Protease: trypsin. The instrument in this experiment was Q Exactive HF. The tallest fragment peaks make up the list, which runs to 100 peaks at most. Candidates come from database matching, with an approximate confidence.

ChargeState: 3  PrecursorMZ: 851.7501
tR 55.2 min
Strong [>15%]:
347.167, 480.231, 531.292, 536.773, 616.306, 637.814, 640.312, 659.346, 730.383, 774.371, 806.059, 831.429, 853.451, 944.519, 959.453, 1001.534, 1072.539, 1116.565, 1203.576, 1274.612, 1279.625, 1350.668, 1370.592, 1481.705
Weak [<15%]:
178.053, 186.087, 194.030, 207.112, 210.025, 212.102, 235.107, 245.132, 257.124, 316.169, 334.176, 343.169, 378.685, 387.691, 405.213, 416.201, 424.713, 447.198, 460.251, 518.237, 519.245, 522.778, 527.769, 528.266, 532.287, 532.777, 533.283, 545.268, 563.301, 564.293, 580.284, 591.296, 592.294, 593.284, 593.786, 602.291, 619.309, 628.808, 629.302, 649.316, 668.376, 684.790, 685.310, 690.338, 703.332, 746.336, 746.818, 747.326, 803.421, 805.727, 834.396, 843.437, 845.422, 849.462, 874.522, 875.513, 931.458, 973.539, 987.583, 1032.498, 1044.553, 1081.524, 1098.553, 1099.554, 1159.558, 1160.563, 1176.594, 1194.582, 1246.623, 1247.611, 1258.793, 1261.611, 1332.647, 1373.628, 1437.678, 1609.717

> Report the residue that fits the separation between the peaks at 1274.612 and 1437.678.
Delta = 163.066; match: tyrosine (Y) (residue mass 163.063).

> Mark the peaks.
mz,ion
347.17,y3
460.25,y4
531.29,y5
659.35,y6
730.38,y7
831.43,y8
944.52,y9
1001.53,y10
1116.57,y11
1279.63,y12
640.31,y12++
1350.67,y13
1481.71,y14
343.17,b3
545.27,b5
616.31,b6
703.33,b7
774.37,b8
387.69,b8++
416.20,b9++
959.45,b10
480.23,b10++
1072.54,b11
536.77,b11++
1203.58,b12
602.29,b12++
1274.61,b13
637.81,b13++
1437.68,b14
1609.72,b16
1098.55,y11-H2O
1261.61,y12-H2O
1332.65,y13-H2O
378.69,b8-H2O++
527.77,b11-H2O++
528.27,b11-NH3++
593.28,b12-H2O++
593.79,b12-NH3++
628.81,b13-H2O++
629.30,b13-NH3++
931.46,a10
1246.62,a13
186.09,internal GQ
207.11,internal AY-CO
235.11,internal AY
245.13,internal LM
257.12,internal AGQ
316.17,internal LMA
1099.55,y11-H2O isotope

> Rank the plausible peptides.
* RGETTASAGQLMAYN(+0.98)GLTAQALGDR, probability 99%